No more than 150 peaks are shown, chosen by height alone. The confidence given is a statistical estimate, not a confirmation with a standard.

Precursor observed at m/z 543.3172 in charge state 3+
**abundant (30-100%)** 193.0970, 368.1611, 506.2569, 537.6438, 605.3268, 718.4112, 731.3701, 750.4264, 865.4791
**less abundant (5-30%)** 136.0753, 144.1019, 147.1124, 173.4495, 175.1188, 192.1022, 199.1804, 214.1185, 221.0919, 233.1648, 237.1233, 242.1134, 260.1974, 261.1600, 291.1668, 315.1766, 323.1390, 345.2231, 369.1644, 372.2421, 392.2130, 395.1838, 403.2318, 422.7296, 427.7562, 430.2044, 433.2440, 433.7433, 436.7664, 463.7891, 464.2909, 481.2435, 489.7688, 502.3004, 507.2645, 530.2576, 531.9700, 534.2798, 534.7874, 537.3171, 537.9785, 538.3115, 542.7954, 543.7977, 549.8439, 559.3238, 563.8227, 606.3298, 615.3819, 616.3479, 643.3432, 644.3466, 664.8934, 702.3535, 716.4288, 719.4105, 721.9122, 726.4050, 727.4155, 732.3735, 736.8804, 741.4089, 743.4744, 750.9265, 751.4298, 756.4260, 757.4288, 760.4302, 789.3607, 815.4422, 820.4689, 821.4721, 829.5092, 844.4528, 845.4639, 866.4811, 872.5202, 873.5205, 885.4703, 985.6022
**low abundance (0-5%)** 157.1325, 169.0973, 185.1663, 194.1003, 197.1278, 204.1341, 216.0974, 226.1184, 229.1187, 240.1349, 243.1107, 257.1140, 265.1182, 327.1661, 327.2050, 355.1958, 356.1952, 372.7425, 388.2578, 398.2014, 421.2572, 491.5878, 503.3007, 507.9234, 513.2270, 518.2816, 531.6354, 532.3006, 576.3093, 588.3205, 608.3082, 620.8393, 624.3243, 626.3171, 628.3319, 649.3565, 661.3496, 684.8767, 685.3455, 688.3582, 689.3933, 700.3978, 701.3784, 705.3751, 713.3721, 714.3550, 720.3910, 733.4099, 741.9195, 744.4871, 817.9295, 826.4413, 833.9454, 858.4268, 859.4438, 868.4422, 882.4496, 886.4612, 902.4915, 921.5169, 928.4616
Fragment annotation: 147.11 is y1 | 260.20 is y2 | 388.26 is y4 | 502.30 is y5 | 615.38 is y6 | 743.47 is y7 | 372.24 is y7++ | 872.52 is y8 | 436.77 is y8++ | 985.60 is y9 | 549.84 is y10++ | 664.89 is y12++ | 721.91 is y13++ | 750.43 is y14++ | 530.26 is b5 | 643.34 is b6 | 756.43 is b7 | 885.47 is b8 | 563.82 is b10++ | 620.84 is b11++ | 649.36 is b12++ | 684.88 is b13++ | 741.41 is b14++ | 427.76 is y8-H2O++ | 169.10 is b2-NH3 | 192.10 is b4-H2O++ | 513.23 is b5-NH3 | 257.11 is b5-NH3++ | 626.32 is b6-NH3 | 868.44 is b8-NH3 | 537.32 is precursor-H2O+++ | 537.64 is precursor-NH3+++ | 243.11 is internal NGA | 356.20 is internal INGA | 372.74 is y7++ isotope | 503.30 is y5 isotope | 537.98 is precursor-NH3+++ isotope | 538.31 is precursor-NH3+++ 2nd isotope | 644.35 is b6 isotope | 750.93 is y14++ isotope | 751.43 is y14++ 2nd isotope | 757.43 is b7 isotope | 873.52 is y8 isotope
Interpretation: KGNTELLEKINGALK [secure]
Molecular formula: C71H126N20O23; Monoisotopic mass: 1626.9305 Da; Explained intensity: 31%; Cleavages seen: 13 of 14; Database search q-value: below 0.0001; Protein match: Basic amino acid ABC transporter substrate-binding protein (WMQ36_02350, A0ABV1D088); Residues: 249-263; Organism: Enterocloster hominis; Stretches of unproven order: T4-E5

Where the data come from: Experimental condition: material: cell lysate; treatment: vehicle (DMSO); time: 4 h. Protease for the digest: trypsin. Measured on Orbitrap Fusion.